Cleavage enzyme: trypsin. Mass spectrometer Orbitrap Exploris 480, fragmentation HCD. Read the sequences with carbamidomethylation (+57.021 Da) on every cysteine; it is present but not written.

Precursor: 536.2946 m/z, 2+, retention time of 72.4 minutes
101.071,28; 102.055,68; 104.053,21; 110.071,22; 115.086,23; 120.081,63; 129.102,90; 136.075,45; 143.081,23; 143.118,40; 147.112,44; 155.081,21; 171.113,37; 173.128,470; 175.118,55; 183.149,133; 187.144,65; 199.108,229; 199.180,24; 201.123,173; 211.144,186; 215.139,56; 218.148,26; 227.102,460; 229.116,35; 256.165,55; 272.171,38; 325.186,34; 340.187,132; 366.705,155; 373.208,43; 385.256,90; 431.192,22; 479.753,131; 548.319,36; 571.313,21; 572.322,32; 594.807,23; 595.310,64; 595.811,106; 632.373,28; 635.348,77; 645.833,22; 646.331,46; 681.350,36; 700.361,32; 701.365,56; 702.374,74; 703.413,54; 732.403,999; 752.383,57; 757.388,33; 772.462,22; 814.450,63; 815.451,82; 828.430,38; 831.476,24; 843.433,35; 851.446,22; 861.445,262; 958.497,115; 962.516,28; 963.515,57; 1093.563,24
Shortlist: {"LPEPSYPLR": "almost certain"}
Modifications: none | Formula: C50H78N12O14 | Calculated mass: 1070.5760 Da | Explained intensity: 56% | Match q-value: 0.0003
Fragment annotation: 732.40 is y6 | 227.10 is internal PE | 861.45 is y7 | 199.11 is internal PE-28 | 211.14 is b2 | 366.71 is y6^2+ | 183.15 is a2 | 340.19 is b3 | 479.75 is y8^2+ | 958.50 is y8 | 385.26 is y3 | 635.35 is y5 | 102.06 is Imm-E | 175.12 is y1 | 136.08 is Imm-Y | 548.32 is y4 | 843.43 is y7-18